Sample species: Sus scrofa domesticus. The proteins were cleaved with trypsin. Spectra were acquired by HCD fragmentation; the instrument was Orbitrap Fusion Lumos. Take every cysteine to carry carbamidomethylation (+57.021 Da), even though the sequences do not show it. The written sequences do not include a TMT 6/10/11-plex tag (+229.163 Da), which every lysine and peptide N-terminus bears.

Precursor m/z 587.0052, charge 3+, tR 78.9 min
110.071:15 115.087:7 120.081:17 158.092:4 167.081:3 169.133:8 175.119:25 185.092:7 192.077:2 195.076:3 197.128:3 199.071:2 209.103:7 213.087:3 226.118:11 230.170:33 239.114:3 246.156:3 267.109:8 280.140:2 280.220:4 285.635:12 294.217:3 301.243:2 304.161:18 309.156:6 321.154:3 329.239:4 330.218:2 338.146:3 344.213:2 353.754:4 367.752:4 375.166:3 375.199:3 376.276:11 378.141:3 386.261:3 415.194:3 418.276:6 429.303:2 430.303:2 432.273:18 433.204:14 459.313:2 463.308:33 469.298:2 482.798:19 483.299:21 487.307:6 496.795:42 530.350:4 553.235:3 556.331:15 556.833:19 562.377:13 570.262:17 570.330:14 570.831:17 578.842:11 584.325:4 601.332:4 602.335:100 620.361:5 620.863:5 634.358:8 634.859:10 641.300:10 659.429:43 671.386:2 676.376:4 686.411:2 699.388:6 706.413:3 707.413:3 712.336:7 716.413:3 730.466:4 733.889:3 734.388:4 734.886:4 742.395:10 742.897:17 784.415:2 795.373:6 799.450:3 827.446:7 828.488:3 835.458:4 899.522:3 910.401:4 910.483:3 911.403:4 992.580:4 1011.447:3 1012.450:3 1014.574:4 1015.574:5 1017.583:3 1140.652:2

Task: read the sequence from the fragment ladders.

Precursor m/z = 587.0052, charge = 3+, neutral mass = 1757.994 Da.

y series, C-terminal residue first, counted from water plus a proton (19.018):
y1 376.276: +357.258 = K(+229.16)
y2 463.308: +87.032 = S
y3 562.377: +99.069 = V
y4 659.429: +97.052 = P
y5 730.466: +71.037 = A
Gap from the last y ion to MH+: 1028.54 = an unassigned stretch

With a proton (1.007) as the starting point, the b ladder from the N-terminus reads:
b1 329.239: +328.232 = V with the terminal +229.16
b2 386.261: +57.022 = G
b3 487.307: +101.046 = T
b4 602.335: +115.028 = D
b5 699.388: +97.053 = P
b6 827.446: +128.058 = Q

b 827.446 plus y 730.466 differs from the neutral mass plus two protons by 202.10 = possibly A + M, or T + T (order not shown)

These steps get as far as VGTDPQ(202.10 Da)APVSK, leaving the gaps open.

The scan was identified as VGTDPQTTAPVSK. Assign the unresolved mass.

202.10 Da is TT, whose residues add up to 202.095.
Its calculated mass is 1757.993 Da, and the precursor gives 1757.994.

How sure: 99%
Peak labels:
376.276	y1
463.308	y2
562.377	y3
659.429	y4
330.218	y4^2
730.466	y5
329.239	b1
386.261	b2
487.307	b3
602.335	b4
699.388	b5
827.446	b6
1140.652	y9-NH3
570.330	y9-H2O^2
570.831	y9-NH3^2
469.298	b3-H2O
584.325	b4-H2O
910.483	b7-H2O
301.243	a1
459.313	a3
799.450	a6
230.170	cleaved tag